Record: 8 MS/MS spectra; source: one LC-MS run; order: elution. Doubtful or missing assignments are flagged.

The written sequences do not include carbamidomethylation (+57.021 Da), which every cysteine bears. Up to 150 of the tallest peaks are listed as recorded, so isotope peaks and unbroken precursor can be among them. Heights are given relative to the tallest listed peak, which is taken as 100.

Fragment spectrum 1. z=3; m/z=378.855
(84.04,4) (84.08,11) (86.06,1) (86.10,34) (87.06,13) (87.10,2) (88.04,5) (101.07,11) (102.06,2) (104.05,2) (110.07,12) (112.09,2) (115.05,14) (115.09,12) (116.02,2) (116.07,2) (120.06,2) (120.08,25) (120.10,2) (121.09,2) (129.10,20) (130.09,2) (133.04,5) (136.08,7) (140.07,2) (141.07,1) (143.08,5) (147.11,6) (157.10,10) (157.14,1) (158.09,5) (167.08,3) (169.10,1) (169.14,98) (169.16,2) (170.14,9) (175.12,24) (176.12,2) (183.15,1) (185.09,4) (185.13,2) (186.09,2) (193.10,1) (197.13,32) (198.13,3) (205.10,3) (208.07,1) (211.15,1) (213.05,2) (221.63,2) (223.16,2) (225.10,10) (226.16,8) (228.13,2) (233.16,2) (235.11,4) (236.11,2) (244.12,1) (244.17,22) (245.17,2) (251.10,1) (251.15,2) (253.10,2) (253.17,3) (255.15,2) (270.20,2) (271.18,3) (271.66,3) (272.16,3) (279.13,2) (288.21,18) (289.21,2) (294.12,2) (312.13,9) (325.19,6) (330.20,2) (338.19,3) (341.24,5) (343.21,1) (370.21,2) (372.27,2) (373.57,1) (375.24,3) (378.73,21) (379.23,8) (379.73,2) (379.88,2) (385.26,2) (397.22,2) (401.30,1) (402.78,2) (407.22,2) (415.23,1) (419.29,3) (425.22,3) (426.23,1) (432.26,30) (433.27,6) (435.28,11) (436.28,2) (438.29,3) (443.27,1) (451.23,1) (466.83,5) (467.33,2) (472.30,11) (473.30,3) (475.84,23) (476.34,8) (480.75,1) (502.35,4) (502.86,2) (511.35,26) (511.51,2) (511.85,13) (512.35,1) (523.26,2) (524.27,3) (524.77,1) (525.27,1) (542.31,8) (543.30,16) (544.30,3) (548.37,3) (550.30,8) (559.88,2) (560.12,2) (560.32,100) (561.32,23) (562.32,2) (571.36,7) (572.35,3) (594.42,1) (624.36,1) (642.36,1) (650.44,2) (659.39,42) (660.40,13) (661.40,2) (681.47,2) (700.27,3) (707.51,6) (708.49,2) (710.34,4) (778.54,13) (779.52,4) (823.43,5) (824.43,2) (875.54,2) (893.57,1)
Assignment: SSHICDFIR [0.95]
Bond coverage: 8 of 8
From protein: Palmitoyl-protein thioesterase 1 (PPT1, P50897)
Peaks accounted for:
* 86.10 = immonium L/I
* 120.08 = immonium F
* 175.12 = y(1)
* 288.21 = y(2)
* 110.07 = immonium H
* 435.28 = y(3)
* 312.13 = b(3)
* 550.30 = y(4)
* 133.04 = immonium C(cam)
* 823.43 = y(6)
* 88.04 = immonium D
* 158.09 = y(1)-NH3
* 710.34 = y(5)
* 271.18 = y(2)-NH3
* 524.27 = y(8)(2+)
* 425.22 = b(4)
* 700.27 = b(6)
* 294.12 = b(3)-H2O
* 289.21 = y(2) iso1
* 87.10 = immonium L/I iso1
* 397.22 = a(4)
* 112.09 = immonium R-NH3
* 121.09 = immonium F iso1
* 824.43 = y(6) iso1
* 176.12 = y(1) iso1
* 270.20 = y(2)-H2O
* 480.75 = y(7)(2+)
* 524.77 = y(8)(2+) iso1
* 525.27 = y(8)(2+) iso2
* 426.23 = b(4) iso1

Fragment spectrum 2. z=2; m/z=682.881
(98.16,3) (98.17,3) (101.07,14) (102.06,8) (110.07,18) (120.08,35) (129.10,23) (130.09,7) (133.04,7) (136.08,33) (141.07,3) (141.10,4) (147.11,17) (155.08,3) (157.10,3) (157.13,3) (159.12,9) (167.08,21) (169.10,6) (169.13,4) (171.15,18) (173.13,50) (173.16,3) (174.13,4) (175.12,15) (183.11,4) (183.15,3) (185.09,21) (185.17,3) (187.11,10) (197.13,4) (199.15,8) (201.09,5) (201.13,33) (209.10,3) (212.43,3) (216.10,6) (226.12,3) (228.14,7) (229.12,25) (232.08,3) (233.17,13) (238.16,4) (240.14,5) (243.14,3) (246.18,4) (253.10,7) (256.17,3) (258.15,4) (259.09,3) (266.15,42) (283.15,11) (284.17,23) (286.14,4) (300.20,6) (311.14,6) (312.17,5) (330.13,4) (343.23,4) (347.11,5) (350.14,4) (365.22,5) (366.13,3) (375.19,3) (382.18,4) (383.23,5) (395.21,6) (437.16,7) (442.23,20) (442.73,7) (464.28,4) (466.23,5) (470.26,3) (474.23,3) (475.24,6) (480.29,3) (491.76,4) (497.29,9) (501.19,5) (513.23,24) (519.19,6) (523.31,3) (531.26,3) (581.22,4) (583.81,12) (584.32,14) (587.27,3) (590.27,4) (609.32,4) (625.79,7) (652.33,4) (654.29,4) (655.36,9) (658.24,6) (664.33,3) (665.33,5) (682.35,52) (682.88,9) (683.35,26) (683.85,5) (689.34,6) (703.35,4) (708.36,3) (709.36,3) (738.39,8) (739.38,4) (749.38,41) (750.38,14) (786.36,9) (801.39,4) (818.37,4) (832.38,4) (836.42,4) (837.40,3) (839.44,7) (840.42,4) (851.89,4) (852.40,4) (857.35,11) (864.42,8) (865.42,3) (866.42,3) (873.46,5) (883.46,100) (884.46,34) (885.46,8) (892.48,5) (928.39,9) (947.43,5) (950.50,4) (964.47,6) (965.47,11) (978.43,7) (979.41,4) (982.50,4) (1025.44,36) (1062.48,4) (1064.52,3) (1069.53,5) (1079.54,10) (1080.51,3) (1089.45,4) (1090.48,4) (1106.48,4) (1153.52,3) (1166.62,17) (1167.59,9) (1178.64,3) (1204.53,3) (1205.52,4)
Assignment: VVPSVPMASPAPGR [0.99]
Bond coverage: 7 of 13
From protein: Death-inducer obliterator 1 (DIDO1, Q9BTC0)
Peaks accounted for:
* 883.46 = y(9)
* 266.15 = internal PAP
* 884.46 = y(9) iso1
* 442.23 = y(9)(2+)
* 171.15 = a(2)
* 1166.62 = y(12)
* 175.12 = y(1)
* 584.32 = y(6)
* 583.81 = y(12)(2+)
* 655.36 = y(7)
* 497.29 = y(5)
* 682.88 = precursor(2+)
* 199.15 = b(2)
* 885.46 = y(9) iso2
* 442.73 = y(9)(2+) iso1
* 383.23 = b(4)
* 312.17 = y(3)-NH3
* 365.22 = b(4)-H2O
* 491.76 = y(10)(2+)
* 226.12 = internal APG

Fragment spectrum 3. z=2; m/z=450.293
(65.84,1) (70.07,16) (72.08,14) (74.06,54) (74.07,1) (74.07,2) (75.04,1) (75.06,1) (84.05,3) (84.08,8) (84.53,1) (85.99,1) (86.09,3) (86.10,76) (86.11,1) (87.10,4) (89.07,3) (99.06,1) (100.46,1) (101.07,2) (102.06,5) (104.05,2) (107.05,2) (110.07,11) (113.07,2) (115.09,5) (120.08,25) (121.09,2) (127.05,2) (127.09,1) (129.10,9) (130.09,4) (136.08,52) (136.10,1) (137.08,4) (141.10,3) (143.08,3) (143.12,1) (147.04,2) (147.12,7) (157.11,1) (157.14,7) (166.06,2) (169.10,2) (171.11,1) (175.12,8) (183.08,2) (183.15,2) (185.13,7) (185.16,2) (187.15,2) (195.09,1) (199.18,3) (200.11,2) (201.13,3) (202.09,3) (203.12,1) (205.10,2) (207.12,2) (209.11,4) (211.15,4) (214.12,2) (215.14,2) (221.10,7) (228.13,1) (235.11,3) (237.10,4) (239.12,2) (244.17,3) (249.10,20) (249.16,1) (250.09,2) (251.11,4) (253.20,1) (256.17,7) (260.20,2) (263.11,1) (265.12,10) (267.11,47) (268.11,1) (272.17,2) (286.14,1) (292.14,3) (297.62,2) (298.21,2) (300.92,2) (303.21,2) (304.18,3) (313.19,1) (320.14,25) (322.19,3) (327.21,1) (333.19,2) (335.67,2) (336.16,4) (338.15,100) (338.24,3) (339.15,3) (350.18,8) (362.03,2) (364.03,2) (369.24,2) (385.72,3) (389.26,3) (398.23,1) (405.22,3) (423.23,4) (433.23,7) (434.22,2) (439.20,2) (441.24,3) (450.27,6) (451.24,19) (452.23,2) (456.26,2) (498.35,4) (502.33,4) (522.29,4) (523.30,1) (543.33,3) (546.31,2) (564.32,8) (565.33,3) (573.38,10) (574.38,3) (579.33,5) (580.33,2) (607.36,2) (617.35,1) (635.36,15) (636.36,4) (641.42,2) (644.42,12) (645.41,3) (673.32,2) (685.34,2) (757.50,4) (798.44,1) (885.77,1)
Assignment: unknown

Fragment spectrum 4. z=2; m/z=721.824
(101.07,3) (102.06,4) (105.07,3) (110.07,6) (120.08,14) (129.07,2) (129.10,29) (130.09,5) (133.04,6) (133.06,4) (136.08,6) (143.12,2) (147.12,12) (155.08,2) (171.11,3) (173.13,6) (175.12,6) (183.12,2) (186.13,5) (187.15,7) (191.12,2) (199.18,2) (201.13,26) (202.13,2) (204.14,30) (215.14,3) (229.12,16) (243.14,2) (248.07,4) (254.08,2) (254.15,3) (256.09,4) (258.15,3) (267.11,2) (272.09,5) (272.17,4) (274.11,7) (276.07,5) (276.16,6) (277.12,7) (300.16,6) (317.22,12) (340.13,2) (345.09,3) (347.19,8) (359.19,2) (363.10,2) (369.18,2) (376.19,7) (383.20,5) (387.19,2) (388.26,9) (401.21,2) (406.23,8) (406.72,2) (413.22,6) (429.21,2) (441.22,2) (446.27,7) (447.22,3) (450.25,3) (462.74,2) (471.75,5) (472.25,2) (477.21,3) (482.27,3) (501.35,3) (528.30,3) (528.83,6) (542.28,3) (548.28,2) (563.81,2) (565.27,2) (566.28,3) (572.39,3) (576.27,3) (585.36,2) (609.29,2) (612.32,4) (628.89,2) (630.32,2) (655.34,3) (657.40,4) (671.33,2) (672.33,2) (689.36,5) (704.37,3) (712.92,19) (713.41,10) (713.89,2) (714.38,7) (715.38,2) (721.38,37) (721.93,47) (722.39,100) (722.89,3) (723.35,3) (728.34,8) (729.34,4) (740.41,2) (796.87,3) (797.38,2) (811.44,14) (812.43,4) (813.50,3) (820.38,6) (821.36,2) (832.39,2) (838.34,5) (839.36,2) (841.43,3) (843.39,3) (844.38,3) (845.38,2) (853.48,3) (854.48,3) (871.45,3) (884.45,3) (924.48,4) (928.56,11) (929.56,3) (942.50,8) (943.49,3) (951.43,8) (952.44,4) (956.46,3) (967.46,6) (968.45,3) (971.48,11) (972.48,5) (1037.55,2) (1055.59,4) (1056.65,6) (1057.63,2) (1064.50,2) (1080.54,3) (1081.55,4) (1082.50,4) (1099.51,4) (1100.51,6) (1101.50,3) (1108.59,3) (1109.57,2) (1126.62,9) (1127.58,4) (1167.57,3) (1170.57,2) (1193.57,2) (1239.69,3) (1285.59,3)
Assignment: DCSLFMFGSHNK [0.80]
Peaks accounted for:
* 129.10 = y(1)-H2O
* 120.08 = immonium F
* 147.12 = y(1)
* 133.04 = immonium C(cam)
* 967.46 = y(8)
* 110.07 = immonium H
* 276.07 = b(2)
* 130.09 = y(1)-NH3
* 248.07 = a(2)
* 1081.55 = y(9) iso1
* 1080.54 = y(9)
* 345.09 = b(3)-H2O
* 1167.57 = y(10)
* 363.10 = b(3)
* 671.33 = y(6)-H2O

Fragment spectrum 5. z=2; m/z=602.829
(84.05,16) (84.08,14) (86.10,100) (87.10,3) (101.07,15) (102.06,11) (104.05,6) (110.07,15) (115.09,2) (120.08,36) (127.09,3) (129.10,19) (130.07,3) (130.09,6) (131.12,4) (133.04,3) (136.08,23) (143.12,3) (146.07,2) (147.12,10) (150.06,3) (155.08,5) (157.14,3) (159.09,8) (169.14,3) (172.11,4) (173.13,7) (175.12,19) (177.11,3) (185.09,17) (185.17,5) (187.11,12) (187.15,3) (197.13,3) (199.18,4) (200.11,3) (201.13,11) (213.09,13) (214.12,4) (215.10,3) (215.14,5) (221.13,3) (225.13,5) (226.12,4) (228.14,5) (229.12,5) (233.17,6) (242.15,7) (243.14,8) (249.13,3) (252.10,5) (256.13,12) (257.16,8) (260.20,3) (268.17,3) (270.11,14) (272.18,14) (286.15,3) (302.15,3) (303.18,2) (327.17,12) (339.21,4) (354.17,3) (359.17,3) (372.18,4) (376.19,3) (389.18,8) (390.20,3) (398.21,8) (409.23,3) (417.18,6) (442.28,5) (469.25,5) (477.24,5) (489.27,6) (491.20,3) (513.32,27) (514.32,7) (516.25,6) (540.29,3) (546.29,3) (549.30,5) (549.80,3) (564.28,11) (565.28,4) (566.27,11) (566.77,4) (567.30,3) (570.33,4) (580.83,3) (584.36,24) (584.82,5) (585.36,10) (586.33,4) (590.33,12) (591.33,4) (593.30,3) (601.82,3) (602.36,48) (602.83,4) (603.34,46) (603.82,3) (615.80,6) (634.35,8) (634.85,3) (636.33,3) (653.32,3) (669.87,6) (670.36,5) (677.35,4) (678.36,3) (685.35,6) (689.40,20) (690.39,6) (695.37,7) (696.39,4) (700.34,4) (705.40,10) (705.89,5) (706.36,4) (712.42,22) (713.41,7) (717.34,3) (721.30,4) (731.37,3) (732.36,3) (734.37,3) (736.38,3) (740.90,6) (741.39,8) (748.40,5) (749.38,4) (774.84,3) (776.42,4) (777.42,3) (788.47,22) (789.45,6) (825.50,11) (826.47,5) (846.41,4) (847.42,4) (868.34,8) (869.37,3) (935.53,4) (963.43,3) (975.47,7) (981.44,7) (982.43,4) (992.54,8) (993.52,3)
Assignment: DPGFVVTLSNR [0.99]
Bond coverage: 8 of 10
From protein: Ubiquitin carboxyl-terminal hydrolase 7 (USP7, Q93009)
Peaks accounted for:
* 86.10 = immonium L/I
* 120.08 = immonium F
* 788.47 = y(7)
* 689.40 = y(6)
* 175.12 = y(1)
* 185.09 = a(2)
* 270.11 = b(3)
* 213.09 = b(2)
* 590.33 = y(5)
* 992.54 = y(9)
* 389.18 = a(4)
* 417.18 = b(4)
* 516.25 = b(5)
* 489.27 = y(4)
* 252.10 = b(3)-H2O
* 935.53 = y(8)
* 602.83 = precursor(2+)
* 359.17 = y(3)-NH3
* 376.19 = y(3)
* 87.10 = immonium L/I iso1
* 302.15 = internal PGF

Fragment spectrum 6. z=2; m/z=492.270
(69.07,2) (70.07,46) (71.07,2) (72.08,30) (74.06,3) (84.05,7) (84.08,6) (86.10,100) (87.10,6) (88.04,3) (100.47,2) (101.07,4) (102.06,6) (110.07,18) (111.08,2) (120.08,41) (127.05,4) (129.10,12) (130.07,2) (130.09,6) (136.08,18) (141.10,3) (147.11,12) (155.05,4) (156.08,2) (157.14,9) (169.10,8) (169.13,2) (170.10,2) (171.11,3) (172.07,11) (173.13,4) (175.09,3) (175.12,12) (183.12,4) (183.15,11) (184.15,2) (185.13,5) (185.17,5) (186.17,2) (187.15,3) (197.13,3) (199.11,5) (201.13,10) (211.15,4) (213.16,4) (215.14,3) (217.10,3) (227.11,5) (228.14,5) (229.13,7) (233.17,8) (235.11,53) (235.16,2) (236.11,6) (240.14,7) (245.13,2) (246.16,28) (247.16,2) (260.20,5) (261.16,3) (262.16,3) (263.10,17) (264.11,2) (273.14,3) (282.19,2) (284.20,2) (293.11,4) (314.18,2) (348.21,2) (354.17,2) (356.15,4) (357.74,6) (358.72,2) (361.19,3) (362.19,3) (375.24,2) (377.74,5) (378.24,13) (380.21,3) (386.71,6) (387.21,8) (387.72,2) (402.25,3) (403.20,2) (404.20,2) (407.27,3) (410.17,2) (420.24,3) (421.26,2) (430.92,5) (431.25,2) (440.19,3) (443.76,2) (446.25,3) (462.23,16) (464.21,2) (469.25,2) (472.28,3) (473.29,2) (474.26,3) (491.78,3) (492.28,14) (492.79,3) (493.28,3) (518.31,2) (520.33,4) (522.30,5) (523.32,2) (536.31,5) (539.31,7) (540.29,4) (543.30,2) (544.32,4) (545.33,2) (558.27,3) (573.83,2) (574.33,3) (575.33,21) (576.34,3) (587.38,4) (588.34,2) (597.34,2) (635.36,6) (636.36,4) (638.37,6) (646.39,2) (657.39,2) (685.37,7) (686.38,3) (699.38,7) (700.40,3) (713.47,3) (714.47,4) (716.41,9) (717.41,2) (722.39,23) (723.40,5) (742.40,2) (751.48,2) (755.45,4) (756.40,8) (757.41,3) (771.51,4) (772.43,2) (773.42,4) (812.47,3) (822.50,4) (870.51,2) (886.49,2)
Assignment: GNLYEFLK [0.85]
Bond coverage: 6 of 7
From protein: 5'-nucleotidase domain-containing protein 3 (NT5DC3, Q86UY8)
Peaks accounted for:
* 86.10 = immonium L/I
* 120.08 = immonium F
* 136.08 = immonium Y
* 147.11 = y(1)
* 129.10 = y(1)-H2O
* 172.07 = b(2)
* 84.05 = immonium E-H2O
* 699.38 = y(5)
* 102.06 = immonium E
* 84.08 = immonium K-NH3
* 87.10 = immonium L/I iso1
* 130.09 = y(1)-NH3
* 536.31 = y(4)
* 260.20 = y(2)
* 155.05 = b(2)-NH3
* 812.47 = y(6)
* 407.27 = y(3)
* 440.19 = internal YEF
* 518.31 = y(4)-H2O

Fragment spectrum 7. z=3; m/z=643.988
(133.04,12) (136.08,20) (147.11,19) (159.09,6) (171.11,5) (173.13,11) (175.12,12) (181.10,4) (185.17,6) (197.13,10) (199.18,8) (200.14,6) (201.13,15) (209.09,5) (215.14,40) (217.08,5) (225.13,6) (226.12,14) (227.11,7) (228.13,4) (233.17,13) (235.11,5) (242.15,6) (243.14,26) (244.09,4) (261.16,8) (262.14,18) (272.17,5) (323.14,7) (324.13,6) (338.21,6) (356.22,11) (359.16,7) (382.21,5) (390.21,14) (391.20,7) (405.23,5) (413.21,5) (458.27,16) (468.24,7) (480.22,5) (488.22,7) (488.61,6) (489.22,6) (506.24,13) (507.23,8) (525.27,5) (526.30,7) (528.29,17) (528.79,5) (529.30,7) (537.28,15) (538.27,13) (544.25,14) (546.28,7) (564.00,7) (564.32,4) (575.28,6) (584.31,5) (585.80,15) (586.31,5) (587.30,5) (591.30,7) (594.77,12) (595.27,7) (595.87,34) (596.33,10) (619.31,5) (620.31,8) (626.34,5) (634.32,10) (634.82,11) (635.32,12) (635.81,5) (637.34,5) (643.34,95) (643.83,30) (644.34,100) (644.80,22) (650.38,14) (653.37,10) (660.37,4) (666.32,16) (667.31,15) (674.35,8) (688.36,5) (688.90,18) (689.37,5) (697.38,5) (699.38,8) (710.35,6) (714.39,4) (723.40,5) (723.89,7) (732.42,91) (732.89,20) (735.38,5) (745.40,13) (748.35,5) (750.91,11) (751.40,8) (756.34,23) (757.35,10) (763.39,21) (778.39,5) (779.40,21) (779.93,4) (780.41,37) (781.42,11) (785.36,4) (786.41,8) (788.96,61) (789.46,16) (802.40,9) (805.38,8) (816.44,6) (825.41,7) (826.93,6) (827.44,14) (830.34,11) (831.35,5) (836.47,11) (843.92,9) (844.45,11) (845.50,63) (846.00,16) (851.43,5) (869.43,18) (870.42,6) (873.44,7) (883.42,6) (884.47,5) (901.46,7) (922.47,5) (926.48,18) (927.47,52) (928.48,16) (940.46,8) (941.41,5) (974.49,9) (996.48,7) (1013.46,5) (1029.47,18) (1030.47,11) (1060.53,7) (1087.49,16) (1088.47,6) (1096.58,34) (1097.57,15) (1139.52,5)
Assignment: FIEQGINVCLCQSYAK [0.85]
Bond coverage: 10 of 15
From protein: Aspartate aminotransferase, mitochondrial (GOT2, P00505)
Peaks accounted for:
* 756.34 = y(6)
* 136.08 = immonium Y
* 147.11 = y(1)
* 869.43 = y(7)
* 1029.47 = y(8)
* 201.13 = y(2)-NH3
* 390.21 = b(3)
* 233.17 = a(2)
* 506.24 = y(8)-H2O(2+)
* 133.04 = immonium C(cam)
* 1030.47 = y(8) iso1
* 802.40 = b(7)
* 261.16 = b(2)
* 468.24 = y(4)
* 901.46 = b(8)
* 575.28 = b(5)
* 883.42 = y(15)-NH3(2+)
* 200.14 = y(2)-H2O
* 851.43 = y(7)-H2O
* 688.36 = b(6)
* 884.47 = b(8)-NH3

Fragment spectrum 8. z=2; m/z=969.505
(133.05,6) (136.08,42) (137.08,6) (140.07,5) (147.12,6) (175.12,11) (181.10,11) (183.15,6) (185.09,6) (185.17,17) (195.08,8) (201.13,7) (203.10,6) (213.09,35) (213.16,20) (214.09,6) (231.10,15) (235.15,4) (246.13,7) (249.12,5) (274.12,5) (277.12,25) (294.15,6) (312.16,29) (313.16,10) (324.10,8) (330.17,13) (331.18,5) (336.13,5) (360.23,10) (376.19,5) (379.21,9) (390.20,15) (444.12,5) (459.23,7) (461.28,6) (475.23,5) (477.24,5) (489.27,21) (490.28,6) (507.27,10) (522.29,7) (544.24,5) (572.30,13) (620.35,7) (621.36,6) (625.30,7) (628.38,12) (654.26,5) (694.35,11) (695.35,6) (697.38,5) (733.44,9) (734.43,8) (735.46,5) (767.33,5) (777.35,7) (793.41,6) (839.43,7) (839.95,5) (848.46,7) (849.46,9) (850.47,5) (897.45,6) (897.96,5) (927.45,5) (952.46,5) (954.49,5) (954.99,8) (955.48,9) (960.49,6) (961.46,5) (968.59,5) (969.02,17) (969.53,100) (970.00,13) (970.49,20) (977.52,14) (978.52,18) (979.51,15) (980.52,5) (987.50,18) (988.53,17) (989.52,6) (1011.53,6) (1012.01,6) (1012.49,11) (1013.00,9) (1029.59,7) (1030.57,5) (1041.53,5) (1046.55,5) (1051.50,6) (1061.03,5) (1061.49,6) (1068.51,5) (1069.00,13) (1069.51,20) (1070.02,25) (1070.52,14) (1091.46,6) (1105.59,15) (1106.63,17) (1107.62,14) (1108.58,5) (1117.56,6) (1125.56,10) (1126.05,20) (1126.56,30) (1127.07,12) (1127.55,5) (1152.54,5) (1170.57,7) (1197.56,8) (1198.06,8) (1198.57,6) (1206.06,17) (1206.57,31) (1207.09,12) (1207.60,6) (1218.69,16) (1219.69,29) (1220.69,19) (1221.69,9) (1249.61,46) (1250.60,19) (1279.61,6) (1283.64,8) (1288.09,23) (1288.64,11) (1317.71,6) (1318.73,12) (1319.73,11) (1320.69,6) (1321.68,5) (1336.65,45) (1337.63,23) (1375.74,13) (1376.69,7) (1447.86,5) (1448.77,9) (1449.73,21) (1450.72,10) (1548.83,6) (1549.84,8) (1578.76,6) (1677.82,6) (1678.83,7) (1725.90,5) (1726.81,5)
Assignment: VIFEISPTEEVGDFEVK [0.99]
Bond coverage: 11 of 16
From protein: Ras GTPase-activating-like protein IQGAP1 (IQGAP1, P46940)
Peaks accounted for:
* 1249.61 = y(11)
* 1336.65 = y(12)
* 489.27 = b(4)
* 1449.73 = y(13)
* 213.16 = b(2)
* 185.17 = a(2)
* 390.20 = internal IFE
* 694.35 = y(6)
* 360.23 = b(3)
* 1450.72 = y(13) iso1
* 1283.64 = b(12)-H2O
* 625.30 = y(11)(2+)
* 522.29 = y(4)
* 793.41 = y(7)
* 490.28 = b(4) iso1
* 960.49 = precursor-H2O(2+)
* 1051.50 = y(9)
* 147.12 = y(1)
* 1578.76 = y(14)
* 695.35 = y(6) iso1
* 1152.54 = y(10)
* 477.24 = internal FEIS

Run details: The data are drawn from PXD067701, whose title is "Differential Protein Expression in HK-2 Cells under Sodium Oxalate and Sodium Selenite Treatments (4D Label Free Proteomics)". Organism: Homo sapiens. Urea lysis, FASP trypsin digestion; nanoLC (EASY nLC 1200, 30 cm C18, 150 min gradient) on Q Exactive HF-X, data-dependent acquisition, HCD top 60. Experimental condition: strain: HK-2; material: cells. Digestion protease: trypsin. These are HCD spectra.